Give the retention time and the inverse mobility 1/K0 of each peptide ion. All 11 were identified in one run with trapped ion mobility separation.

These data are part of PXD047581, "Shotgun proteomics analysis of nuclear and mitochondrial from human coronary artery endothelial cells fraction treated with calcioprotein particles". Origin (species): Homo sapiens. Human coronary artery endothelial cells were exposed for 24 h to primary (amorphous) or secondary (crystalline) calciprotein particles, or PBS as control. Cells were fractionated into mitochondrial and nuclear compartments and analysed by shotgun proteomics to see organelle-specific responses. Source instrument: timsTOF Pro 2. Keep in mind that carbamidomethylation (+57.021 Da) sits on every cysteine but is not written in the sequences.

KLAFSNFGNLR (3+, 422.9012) RT 26.9 min; 1/K0 = 0.735
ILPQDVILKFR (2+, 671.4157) RT 39.9 min; 1/K0 = 1.018
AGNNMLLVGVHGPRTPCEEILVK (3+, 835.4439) RT 33.7 min; 1/K0 = 1.028
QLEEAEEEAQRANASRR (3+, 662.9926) RT 11.0 min; 1/K0 = 0.914
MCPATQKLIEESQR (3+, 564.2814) RT 17.3 min; 1/K0 = 0.860
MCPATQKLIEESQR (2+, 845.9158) RT 17.3 min; 1/K0 = 1.089
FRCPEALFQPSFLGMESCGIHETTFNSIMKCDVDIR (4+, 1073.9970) RT 47.4 min; 1/K0 = 1.163
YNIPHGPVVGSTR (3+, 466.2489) RT 18.6 min; 1/K0 = 0.803
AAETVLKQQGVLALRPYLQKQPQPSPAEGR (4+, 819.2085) RT 30.7 min; 1/K0 = 1.029
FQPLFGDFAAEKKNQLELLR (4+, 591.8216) RT 42.1 min; 1/K0 = 0.873
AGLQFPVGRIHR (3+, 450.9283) RT 21.2 min; 1/K0 = 0.730